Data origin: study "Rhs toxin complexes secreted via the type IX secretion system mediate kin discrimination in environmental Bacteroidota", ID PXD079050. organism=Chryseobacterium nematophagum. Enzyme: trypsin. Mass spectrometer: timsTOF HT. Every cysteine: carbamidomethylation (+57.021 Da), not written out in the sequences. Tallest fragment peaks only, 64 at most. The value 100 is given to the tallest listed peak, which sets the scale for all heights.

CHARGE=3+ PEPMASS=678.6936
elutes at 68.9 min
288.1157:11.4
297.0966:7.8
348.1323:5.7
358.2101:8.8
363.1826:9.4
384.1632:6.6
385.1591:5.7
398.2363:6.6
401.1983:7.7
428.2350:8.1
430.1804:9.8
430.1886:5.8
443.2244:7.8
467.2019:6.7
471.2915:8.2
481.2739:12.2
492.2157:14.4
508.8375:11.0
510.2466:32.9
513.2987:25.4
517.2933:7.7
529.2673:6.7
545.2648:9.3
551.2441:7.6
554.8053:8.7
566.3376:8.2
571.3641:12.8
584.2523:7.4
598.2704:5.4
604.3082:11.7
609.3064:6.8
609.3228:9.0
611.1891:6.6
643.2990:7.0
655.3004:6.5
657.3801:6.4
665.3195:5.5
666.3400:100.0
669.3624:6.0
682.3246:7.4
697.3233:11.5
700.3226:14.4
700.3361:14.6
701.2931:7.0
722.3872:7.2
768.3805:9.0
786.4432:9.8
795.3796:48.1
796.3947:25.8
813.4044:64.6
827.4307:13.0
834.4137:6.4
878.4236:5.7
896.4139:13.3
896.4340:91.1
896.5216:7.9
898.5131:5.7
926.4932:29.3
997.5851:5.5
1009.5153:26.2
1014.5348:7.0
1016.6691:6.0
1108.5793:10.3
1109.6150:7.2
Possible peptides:
* VAQETGGGILVITEGVFGMR (confidence 0.99)
Modifications: none
Mass error: -1.3 ppm
Explained intensity: 55%
Cleavages seen: 12 of 19
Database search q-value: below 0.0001
Order not shown by the fragments: V1-T5, G18-R20
Fragment assignments: 666.34: y6 | 896.43: y8 | 813.40: b9 | 795.38: y7 | 510.25: y4 | 926.49: b10 | 1009.52: y9 | 796.39: b9-NH3 | 700.32: b8 | 1108.58: y10 | 363.18: y3 | 609.32: y5 | 554.81: y10 2+ | 682.32: b8-H2O | 643.30: b7 | 529.27: b5 | 878.42: y8-H2O